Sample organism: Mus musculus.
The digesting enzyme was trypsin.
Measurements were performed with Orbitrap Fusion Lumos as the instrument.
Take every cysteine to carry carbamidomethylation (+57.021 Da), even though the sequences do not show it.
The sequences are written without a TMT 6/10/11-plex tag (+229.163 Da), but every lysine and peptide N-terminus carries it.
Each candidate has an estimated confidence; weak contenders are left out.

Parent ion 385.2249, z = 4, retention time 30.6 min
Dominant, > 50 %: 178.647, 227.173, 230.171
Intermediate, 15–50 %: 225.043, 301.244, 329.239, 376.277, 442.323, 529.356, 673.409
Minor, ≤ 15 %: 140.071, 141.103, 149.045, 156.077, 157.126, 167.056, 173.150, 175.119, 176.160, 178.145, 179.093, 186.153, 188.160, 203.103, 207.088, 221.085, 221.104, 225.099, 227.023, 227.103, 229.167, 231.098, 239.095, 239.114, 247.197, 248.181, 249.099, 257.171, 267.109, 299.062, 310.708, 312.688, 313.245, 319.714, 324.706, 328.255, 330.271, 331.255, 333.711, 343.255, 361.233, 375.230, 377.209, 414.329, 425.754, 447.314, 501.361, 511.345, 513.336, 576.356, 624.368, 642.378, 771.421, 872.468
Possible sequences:
1) VLSHTEEHK | 0.99
PTMs: only the fixed ones
Calculated monoisotopic mass: 1536.8666 Da
Precursor mass error: +2.5 ppm
Matched intensity: 44%
Protein match: Very-long-chain (3R)-3-hydroxyacyl-CoA dehydratase 2 (Hacd2, Q9D3B1)
Protein positions: 243-251
Protein's organism: Mus musculus
Neutral mass: 1536.870 Da
Residues whose order the peaks leave open: none
Interpreted peaks: 230.17 -> whole tag | 257.17 -> y2++ | 301.24 -> a1+ | 312.69 -> y3-H2O++ | 324.71 -> b4-H2O++ | 329.24 -> b1+ | 333.71 -> b4++ | 375.23 -> b5-H2O++ | 376.28 -> y1+ | 377.21 -> y4-H2O++ | 414.33 -> a2+ | 442.32 -> b2+ | 501.36 -> a3+ | 511.35 -> b3-H2O+ | 513.34 -> y2+ | 529.36 -> b3+ | 624.37 -> y3-H2O+ | 642.38 -> y3+ | 771.42 -> y4+ | 872.47 -> y5+